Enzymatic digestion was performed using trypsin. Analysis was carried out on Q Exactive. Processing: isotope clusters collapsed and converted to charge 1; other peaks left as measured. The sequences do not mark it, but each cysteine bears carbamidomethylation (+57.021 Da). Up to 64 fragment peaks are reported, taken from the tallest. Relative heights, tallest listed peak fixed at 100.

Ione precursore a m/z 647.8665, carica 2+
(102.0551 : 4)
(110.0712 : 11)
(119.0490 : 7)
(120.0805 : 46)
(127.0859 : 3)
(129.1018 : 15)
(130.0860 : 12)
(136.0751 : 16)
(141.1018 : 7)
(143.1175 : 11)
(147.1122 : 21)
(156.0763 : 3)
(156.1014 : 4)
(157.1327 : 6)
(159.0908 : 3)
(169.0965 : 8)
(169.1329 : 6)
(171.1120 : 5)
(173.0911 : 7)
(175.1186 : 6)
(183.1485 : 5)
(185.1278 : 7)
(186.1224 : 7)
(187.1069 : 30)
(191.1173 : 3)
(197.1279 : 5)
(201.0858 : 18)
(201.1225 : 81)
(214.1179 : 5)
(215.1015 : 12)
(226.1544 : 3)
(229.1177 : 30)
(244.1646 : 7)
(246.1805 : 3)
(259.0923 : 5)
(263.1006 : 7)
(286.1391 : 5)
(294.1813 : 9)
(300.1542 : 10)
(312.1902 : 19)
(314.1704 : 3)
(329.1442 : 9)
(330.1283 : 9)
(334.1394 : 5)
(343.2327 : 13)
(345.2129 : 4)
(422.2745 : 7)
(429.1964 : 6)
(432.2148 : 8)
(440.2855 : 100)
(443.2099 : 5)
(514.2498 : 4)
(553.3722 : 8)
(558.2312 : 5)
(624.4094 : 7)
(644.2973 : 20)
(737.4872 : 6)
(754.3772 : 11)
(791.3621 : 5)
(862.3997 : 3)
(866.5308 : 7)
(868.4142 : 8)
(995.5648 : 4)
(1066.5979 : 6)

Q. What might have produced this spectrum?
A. DIAEELALPPVK - high

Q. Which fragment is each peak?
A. 147.1122 [y1]; 246.1805 [y2]; 343.2327 [y3]; 440.2855 [y4]; 553.3722 [y5]; 624.4094 [y6]; 737.4872 [y7]; 866.5308 [y8]; 995.5648 [y9]; 229.1177 [b2]; 300.1542 [b3]; 429.1964 [b4]; 129.1018 [y1-H2O]; 130.0860 [y1-NH3]; 422.2745 [y4-H2O]; 201.1225 [a2]; 157.1327 [IA-CO internal]; 169.1329 [PV-CO internal]; 173.0911 [AE-CO internal]; 185.1278 [IA internal]; 197.1279 [PV internal]; 201.0858 [AE internal]; 259.0923 [EE internal]; 294.1813 [PPV internal]; 314.1704 [IAE internal]; 330.1283 [AEE internal]; 443.2099 [IAEE internal]; 102.0551 [immonium E]

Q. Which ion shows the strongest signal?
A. m/z 440.2855 corresponds to y4, i.e. the last 4 residues (PPVK), charge 1+.

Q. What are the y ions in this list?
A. y1, y2, y3, y4, y5, y6, y7, y8 and y9.

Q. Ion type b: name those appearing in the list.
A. b2, b3 and b4.